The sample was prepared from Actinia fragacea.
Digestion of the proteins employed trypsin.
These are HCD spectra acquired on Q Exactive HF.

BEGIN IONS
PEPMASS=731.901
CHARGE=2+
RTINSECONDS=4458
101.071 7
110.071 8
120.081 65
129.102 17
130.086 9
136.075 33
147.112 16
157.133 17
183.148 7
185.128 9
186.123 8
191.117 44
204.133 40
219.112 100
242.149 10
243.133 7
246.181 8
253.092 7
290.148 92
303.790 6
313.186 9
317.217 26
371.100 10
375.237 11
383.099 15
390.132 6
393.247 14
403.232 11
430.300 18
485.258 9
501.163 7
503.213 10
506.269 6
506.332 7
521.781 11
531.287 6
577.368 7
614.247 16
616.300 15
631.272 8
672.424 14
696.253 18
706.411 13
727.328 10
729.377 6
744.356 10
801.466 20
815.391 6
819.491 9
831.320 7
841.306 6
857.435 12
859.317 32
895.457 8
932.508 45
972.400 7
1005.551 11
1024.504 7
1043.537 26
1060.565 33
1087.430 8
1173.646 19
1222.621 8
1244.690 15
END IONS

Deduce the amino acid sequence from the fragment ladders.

The precursor, m/z 731.901 with charge state 2+, has neutral mass 1461.787 Da.

For the y series, read from the C-terminus and start from water plus a proton (19.018):
y1 147.112: +128.094 = K
y2 204.133: +57.021 = G
y3 317.217: +113.084 = L/I
y4 430.300: +113.083 = L/I
y6 672.424: +242.124 = a gap that fits E + L/I, or K + N (order open)
y7 801.466: +129.042 = E
y8 932.508: +131.042 = M
y9 1060.565: +128.057 = Q
y10 1173.646: +113.081 = L/I
y11 1244.690: +71.044 = A
Last y -> MH+ (whole peptide): 218.10 = a gap that fits A + F (order open)

Series: b; read from: N-terminus; start: a proton (1.007):
b2 219.112: +218.105 = a gap that fits A + F (order open)
b3 290.148: +71.036 = A
b4 403.232: +113.084 = L/I
b5 531.287: +128.055 = Q

Putting the steps together: <218.105>ALQME<242.124>LLGK. This is not a full sequence. Any L could be I.

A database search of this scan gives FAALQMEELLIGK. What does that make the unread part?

FA accounts for the 218.105 gap (calc. 218.106).
EL accounts for the 242.124 gap (calc. 242.127).
Peptide mass: 1461.790 Da (calculated).

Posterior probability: 99%
Fragment matches: y1 (147.112) | y2 (204.133) | y3 (317.217) | y4 (430.300) | y6 (672.424) | y7 (801.466) | y8 (932.508) | y9 (1060.565) | y10 (1173.646) | y11 (1244.690) | b2 (219.112) | b3 (290.148) | b4 (403.232) | b5 (531.287) | y1-18 (129.102) | y1-17 (130.086) | y2-18 (186.123) | y9-17 (1043.537) | y9-18^2 (521.781) | a2 (191.117) | a4 (375.237) | int(AL-28) (157.133) | int(AL) (185.128) | int(LQ) (242.149) | int(EL) (243.133) | int(ALQ) (313.186) | int(MEE) (390.132) | int(EELL) (485.258) | int(MEEL) (503.213) | immonium Q (101.071) | immonium F (120.081)